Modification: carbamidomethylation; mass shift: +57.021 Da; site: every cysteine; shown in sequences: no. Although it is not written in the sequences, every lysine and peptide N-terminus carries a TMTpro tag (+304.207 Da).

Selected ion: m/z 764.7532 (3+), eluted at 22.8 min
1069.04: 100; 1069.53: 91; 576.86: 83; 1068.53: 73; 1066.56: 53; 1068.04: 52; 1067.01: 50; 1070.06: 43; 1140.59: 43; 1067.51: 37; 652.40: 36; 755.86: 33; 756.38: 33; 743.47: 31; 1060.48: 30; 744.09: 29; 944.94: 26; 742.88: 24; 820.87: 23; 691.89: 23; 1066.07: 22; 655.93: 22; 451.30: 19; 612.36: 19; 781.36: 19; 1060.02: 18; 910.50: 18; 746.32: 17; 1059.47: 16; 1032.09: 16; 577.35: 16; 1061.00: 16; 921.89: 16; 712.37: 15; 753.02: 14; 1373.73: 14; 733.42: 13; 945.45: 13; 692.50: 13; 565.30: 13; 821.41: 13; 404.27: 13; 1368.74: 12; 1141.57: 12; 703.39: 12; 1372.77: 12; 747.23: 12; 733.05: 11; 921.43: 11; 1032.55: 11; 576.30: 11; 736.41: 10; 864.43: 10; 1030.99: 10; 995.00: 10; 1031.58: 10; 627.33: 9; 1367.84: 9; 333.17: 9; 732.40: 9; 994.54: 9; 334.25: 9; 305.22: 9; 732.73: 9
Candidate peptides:
1. VSKNDTEEESNK (prob. 99%)
Modifications: only the fixed ones
Calculated monoisotopic mass: 2291.2427 Da
Mass error: -2.1 ppm
Matched intensity: 27%
Protein match: Vezatin (VEZT, Q9HBM0)
Position in protein: 639-650
Organism: Homo sapiens
Ion assignments:
404.27: b1
451.30: y1
565.30: y2
576.86: b5^2
627.33: b6^2
652.40: y3
691.89: b7^2
756.38: b8^2
781.36: y4
820.87: b9^2
864.43: b10^2
910.50: y5
921.89: b11^2
944.94: y11^2
1140.59: y7
1141.57: y7 13C

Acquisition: Biological source: Homo sapiens. Sample details: strain: Ramos; material: cells; extract: streptavidin enrichment of probe-labelled proteins (protein-directed ABPP); method: TMT multiplex, MS3, Orbitrap; multiplexed conditions: DMSO or competitors FWG-1A, FWG-1B, FWG-2A, FWG-2B (50 µM, 3 h) followed by alkyne probes FWG-3A, FWG-3B, FWG-4A, FWG-4B (10 µM, 1 h); fraction: 06. The peptides result from digestion with trypsin. Ion dissociation was performed by CID. Expect fragment mass errors of up to 0.5 m/z.